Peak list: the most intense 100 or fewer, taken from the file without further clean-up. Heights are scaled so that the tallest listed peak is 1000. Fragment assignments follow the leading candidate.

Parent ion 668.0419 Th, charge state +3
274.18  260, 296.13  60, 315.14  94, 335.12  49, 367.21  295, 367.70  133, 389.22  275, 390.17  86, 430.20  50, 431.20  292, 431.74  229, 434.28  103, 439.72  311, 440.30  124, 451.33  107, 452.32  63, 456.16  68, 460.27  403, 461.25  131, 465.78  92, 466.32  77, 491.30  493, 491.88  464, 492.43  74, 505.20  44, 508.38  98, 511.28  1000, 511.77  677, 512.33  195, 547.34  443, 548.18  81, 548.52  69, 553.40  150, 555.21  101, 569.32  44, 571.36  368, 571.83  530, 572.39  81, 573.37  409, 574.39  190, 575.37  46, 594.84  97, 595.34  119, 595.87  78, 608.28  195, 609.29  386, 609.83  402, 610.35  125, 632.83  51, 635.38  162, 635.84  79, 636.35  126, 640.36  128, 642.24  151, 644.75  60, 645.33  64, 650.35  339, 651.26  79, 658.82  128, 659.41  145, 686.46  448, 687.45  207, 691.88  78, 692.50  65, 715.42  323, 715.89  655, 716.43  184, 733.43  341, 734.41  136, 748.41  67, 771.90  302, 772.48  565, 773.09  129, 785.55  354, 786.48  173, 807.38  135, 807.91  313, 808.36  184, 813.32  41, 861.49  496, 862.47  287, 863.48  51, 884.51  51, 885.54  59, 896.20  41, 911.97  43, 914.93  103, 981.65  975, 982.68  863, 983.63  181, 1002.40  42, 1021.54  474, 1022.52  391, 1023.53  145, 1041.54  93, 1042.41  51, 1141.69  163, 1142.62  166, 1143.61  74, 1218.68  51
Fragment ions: y_2+ +VR 274.18, y_3+ +D 389.22, y_4+ +A 460.27, y_5+ +L 573.37, y_6+ +L 686.46, y_7+ +V 785.55, y_8+ +V 884.51, y_9+ +P 981.65, y_9++ 491.30, y_10+ +C(cam) 1141.69, y_10++ 571.36, y_11++ +Q 635.38, b_1+ +(tmtpro)-E 434.28, b_2+ +I 547.34, b_3+ +W 733.43, b_4+ +Q 861.49, b_5+ +C(cam) 1021.54, b_7++ +PV 609.29, b_8++ +V 658.82, b_9++ +L 715.89, b_10++ +L 771.90, b_11++ +A 807.91, y_3+ iso1 390.17, y_4+ iso1 461.25, b_2+ iso1 548.18, y_5+ iso1 574.39, y_6+ iso1 687.45, b_3+ iso1 734.41, y_7+ iso1 786.48, b_4+ iso1 862.47, b_5+ iso1 1022.52
Proposed sequence: (tmtpro)-EIWQC(cam)PVVLLADVR
Confidence in the match: very strong, 99%
Formula: C85[13C]7H149N21[15N]2O24S | Monoisotopic mass: 2001.1042 Da | Error: -0.2 ppm | Intensity explained: 46% | Species: Streptomyces formicae | Measured neutral mass: 2001.104 Da

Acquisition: Organism of origin: Streptomyces formicae. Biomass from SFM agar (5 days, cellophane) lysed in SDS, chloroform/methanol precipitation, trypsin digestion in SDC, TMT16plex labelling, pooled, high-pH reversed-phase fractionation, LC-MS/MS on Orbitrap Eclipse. The sample: material: whole-cell biomass; medium: SFM agar; time: 5 days growth. Digestion protease: trypsin. Instrument and fragmentation method: Orbitrap Eclipse, CID. Fragment masses are of low resolution, good to about 0.5 m/z.